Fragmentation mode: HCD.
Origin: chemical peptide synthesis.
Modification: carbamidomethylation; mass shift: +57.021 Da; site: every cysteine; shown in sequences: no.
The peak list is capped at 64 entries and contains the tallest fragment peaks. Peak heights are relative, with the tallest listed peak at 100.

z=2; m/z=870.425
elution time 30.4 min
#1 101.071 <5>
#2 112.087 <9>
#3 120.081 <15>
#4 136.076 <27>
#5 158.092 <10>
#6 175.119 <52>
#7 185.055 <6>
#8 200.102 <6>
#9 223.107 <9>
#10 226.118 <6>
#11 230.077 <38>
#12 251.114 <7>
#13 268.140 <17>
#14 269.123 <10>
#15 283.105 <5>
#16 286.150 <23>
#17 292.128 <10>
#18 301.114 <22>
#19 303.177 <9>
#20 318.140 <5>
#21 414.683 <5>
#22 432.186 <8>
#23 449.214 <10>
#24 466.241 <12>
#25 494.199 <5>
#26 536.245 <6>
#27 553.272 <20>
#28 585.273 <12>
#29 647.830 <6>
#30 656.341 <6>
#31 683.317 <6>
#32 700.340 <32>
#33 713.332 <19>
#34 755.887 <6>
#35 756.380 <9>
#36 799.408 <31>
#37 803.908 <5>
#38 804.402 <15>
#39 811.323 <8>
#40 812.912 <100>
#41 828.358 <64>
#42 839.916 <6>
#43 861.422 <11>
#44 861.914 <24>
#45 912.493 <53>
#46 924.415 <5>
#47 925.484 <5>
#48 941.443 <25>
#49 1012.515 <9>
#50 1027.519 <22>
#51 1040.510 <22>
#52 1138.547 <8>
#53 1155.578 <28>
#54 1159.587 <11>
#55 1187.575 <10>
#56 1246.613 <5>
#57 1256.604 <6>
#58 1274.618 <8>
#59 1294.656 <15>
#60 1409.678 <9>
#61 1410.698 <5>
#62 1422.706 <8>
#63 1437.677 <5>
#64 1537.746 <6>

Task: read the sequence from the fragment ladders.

The precursor ion at m/z 870.425 carries charge 2+, so its neutral mass is 1738.835 Da.

Reading from the C-terminal end, the y series starts at water plus a proton (19.018):
y1 175.119: +156.101 = R
y2 303.177: +128.058 = Q
y3 466.241: +163.064 = Y
y4 553.272: +87.031 = S
y5 700.340: +147.068 = F
y6 799.408: +99.068 = V
y7 912.493: +113.085 = L/I
y8 1027.519: +115.026 = D
y9 1155.578: +128.059 = Q
Gap between the last y ion and the whole peptide (MH+): 584.26 = residues left unassigned

b fragments, read from the N-terminus, starting with one proton (1.007):
b2 230.077: +229.070 = possibly D + N (order not shown)
b3 301.114: +71.037 = A
b5 585.273: +284.159 = possibly Q + R (order not shown)
b6 713.332: +128.059 = Q
b7 828.358: +115.026 = D
b8 941.443: +113.085 = L/I
b9 1040.510: +99.067 = V
b10 1187.575: +147.065 = F
b11 1274.618: +87.043 = S
b12 1437.677: +163.059 = Y
MH+ minus water minus the last b ion: 284.16 = possibly Q + R (order not shown)

Reading, N- to C-terminus: <229.070>A<284.159>QDLVFSYQR (unresolved stretches are given as masses). L is written for L/I.

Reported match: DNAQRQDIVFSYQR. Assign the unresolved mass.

229.070: DN, 229.070 by calculation
284.159: QR, 284.160 by calculation
Total: 1738.839 Da calculated, 1738.835 Da from the precursor.

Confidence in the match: very strong, 99%
Annotated peaks: y13++ 812.912, b7 828.358, y7 912.493, y1 175.119, b2 230.077, y5 700.340, y6 799.408, y9 1155.578, immonium Y 136.076, b8 941.443, precursor-NH3++ 861.914, y2-NH3 286.150, y8 1027.519, b9 1040.510, b3 301.114, y4 553.272, b6 713.332, immonium F 120.081, y10-NH3 1294.656, y13-NH3++ 804.402, b5 585.273, y3 466.241, a10 1159.587, precursor-H2O++ 861.422, y3-NH3 449.214, YQ internal 292.128, b10 1187.575, y1-NH3 158.092, a9 1012.515, y2 303.177, a12 1409.678, immonium R-NH3 112.087, y9-NH3 1138.547, b11 1274.618, y11-NH3 1422.706, y5-NH3 683.317, b11-H2O 1256.604, y10++ 656.341, y4-NH3 536.245, y10-NH3++ 647.830, AQ internal 200.102, y12++ 755.887, y13-H2O++ 803.908, immonium Q 101.071, a11 1246.613, b3-H2O 283.105, b7++ 414.683, b8-NH3 924.415, b12 1437.677